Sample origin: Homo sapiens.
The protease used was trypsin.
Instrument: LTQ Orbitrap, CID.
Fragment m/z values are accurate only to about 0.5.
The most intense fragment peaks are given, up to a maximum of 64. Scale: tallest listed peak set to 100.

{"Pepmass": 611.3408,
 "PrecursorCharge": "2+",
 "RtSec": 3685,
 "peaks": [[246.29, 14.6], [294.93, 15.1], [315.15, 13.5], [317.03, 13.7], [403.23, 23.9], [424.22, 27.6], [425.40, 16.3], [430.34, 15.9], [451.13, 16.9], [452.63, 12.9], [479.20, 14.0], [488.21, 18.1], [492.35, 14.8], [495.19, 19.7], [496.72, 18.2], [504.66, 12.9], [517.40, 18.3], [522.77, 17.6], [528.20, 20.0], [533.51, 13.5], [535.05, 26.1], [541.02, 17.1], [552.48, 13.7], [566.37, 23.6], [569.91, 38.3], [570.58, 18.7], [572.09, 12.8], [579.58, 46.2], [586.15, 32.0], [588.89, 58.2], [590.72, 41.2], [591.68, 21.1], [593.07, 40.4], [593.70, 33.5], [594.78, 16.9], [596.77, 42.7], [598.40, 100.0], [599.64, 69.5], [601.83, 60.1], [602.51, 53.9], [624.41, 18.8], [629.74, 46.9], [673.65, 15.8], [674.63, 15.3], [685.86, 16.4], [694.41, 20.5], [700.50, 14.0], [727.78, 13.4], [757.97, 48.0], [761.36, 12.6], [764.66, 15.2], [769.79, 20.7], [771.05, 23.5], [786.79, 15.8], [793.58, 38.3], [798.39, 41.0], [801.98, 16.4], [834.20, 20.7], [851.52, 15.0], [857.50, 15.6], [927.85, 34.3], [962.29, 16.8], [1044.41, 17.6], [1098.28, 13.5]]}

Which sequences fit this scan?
{"M[Oxidation]FESLPLQIK": 0.85}

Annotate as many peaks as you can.
294.93 b2; 424.22 b3; 598.40 y5; 601.83 precursor-H2O^2; 624.41 b5; 694.41 y6-NH3; 798.39 y7; 927.85 y8; 962.29 b8

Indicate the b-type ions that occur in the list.
b2, b3, b5 and b8.

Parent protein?
Inositol polyphosphate 4-phosphatase type II (INPP4B, O15327), residues 725 to 734.

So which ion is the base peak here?
For m/z 598.40, the assignment is y5: the last 5 residues (PLQIK), charge 1+.

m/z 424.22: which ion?
The peak at m/z 424.22 is the ion b3, which here means the first 3 residues (MFE), charge 1+.